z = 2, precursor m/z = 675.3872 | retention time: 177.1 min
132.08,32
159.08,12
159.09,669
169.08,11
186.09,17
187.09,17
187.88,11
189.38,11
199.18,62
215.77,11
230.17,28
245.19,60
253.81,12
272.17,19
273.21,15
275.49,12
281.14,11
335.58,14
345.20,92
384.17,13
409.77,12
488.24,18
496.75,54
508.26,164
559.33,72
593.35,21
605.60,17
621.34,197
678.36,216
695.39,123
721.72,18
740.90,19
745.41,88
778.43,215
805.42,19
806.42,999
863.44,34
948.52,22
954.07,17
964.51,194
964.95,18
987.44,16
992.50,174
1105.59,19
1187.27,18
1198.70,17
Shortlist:
1) (tmt)-DYLGQWLLI [0.99]
Formula: C63[13C]4H101N12[15N]O16; Calculated monoisotopic mass: 1348.7594 Da; Mass error: +0.3 ppm; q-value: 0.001; From protein: Protein SCO1 homolog, mitochondrial (SCO1, O75880); Protein positions: 154-162; Precursor neutral mass: 1348.760 Da; Peptide ends: one end was not made by the enzyme; Stretches of unproven order: none
Identified fragments:
  159.09 Imm-W
  186.09 internal GQ
  230.17 cleaved tag
  245.19 y2+
  345.20 b1+
  508.26 b2+
  593.35 a3+
  621.34 b3+
  678.36 b4+
  778.43 a5+
  806.42 b5+
  964.51 a6+
  992.50 b6+
  1105.59 b7+

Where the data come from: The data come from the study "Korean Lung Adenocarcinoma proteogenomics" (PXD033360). Source species: Homo sapiens. Sample details: material: lung tissue; clinical group: never-smoker lung adenocarcinoma without EGFR or ALK alteration; extract: tryptic peptides, high-pH reversed-phase fraction, global proteome; fraction: 12. The proteins had been digested by trypsin. The fragmentation method was HCD, and the measurements were made on Q Exactive.